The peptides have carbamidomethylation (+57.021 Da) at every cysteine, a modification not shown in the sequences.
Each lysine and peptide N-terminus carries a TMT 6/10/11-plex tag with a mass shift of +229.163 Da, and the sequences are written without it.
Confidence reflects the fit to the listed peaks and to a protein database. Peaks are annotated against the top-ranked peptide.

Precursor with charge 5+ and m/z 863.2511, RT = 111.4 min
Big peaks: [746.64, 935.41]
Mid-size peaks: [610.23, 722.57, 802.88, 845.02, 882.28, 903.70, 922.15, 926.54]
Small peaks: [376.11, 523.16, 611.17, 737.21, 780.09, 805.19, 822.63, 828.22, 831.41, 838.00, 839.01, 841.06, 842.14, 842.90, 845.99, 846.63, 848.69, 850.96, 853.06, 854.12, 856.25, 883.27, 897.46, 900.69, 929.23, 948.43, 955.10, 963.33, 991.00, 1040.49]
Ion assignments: y1+ (376.11) | y2+ (523.16) | y3+ (610.23) | y6+ (897.46) | y12++ (746.64) | y13++ (802.88) | y14++ (846.63) | b6+ (856.25) | b5-H2O+ (737.21) | y3+ iso1 (611.17)
Leading candidate: EQPGNTVSSGQEDFPSVLFETAASLPSLSPLSTVSFK - high, 90%
Mods: only the fixed ones | Chemical formula: C187[13C]8H305N43[15N]2O64 | Calculated monoisotopic mass: 4311.2204 Da | Error: -0.3 ppm | Backbone bonds with an ion: 8 of 36 | Protein match: Reticulon-4 (Rtn4, Q99P72) | Observed mass: 4311.219 Da

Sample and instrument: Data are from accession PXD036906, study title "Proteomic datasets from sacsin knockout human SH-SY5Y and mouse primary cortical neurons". The sample material stems from Mus musculus. Proteolysis: trypsin. Peptides were fragmented with CID. Fragment tolerance: 0.5 m/z.